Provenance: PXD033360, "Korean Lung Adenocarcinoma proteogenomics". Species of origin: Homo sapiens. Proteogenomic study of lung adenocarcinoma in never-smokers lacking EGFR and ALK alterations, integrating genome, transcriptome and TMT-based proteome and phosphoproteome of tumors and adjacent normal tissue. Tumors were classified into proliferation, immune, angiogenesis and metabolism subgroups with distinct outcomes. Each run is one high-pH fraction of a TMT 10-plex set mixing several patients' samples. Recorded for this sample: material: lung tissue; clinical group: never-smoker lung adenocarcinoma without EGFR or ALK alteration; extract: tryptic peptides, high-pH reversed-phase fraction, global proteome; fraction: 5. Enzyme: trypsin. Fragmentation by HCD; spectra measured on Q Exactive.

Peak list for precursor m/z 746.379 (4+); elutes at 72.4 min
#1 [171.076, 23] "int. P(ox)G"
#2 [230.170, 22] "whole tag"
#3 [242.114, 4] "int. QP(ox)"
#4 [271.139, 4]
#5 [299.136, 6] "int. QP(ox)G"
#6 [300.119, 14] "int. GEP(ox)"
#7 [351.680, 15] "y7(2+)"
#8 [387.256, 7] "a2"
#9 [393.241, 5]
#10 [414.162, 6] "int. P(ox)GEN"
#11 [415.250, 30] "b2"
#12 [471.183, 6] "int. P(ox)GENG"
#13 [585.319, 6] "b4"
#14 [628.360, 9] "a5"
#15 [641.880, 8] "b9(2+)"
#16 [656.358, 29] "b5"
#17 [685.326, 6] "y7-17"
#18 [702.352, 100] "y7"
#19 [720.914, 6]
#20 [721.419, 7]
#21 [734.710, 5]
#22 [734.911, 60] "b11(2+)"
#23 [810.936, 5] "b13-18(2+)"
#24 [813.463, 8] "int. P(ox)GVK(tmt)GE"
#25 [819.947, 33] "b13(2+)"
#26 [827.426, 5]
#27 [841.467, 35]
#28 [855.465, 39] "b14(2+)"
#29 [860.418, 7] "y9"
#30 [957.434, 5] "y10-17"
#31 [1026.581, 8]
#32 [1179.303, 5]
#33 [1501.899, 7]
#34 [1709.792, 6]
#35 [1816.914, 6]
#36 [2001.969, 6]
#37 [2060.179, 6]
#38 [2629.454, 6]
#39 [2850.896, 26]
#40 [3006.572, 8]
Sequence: (tmt)-GQP(ox)GAP(ox)GVK(tmt)GEP(ox)GAP(ox)GENGTP(ox)GQTGAR 40% or none of these 60%